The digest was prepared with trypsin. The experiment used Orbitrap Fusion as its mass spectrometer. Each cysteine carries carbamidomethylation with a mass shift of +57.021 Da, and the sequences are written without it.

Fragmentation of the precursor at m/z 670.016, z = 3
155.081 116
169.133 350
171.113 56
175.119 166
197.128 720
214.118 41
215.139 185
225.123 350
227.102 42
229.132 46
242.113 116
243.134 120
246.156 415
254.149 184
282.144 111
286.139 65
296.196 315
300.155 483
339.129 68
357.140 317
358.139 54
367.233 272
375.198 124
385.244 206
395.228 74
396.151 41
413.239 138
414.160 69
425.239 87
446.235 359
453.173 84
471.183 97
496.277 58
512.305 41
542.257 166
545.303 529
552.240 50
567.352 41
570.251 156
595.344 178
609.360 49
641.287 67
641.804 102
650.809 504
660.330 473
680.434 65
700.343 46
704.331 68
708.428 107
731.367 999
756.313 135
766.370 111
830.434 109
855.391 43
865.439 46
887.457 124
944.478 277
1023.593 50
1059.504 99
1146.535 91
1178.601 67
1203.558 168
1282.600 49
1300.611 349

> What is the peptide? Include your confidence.
  ELGIPVVPGSDGGVADVAEAR [very strong]

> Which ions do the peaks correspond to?
int(PG) at 155.081 | int(PV-CO) at 169.133 | int(LG) at 171.113 | y1 at 175.119 | int(PV) at 197.128 | int(GGV) at 214.118 | a2 at 215.139 | b2-H2O at 225.123 | y2-NH3 at 229.132 | int(PGS) at 242.113 | b2 at 243.134 | y2 at 246.156 | int(VPG) at 254.149 | b3-H2O at 282.144 | int(VAD) at 286.139 | int(PVV) at 296.196 | b3 at 300.155 | int(PGSD) at 357.140 | int(GIPV) at 367.233 | y3 at 375.198 | a4 at 385.244 | b4-H2O at 395.228 | b4 at 413.239 | int(PGSDG) at 414.160 | y4 at 446.235 | int(PGSDGG) at 471.183 | y5 at 545.303 | b6 at 609.360 | y14-H2O 2+ at 641.804 | y14 2+ at 650.809 | y6 at 660.330 | a7 at 680.434 | y15 2+ at 700.343 | b7 at 708.428 | y7 at 731.367 | y8 at 830.434 | y9 at 887.457 | y10 at 944.478 | y11 at 1059.504 | y12 at 1146.535 | b13 at 1178.601 | y13 at 1203.558 | y14-H2O at 1282.600 | y14 at 1300.611

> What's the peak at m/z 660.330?
m/z 660.330 is y6: the last 6 residues (DVAEAR), charge 1+.

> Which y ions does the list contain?
y1, y2, y3, y4, y5, y6, y7, y8, y9, y10, y11, y12, y13, y14 and y15.

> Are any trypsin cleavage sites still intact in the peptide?
None.

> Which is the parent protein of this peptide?
Biotin carboxylase (accC, Q5LUP3, Ruegeria pomeroyi), residues 125 to 145.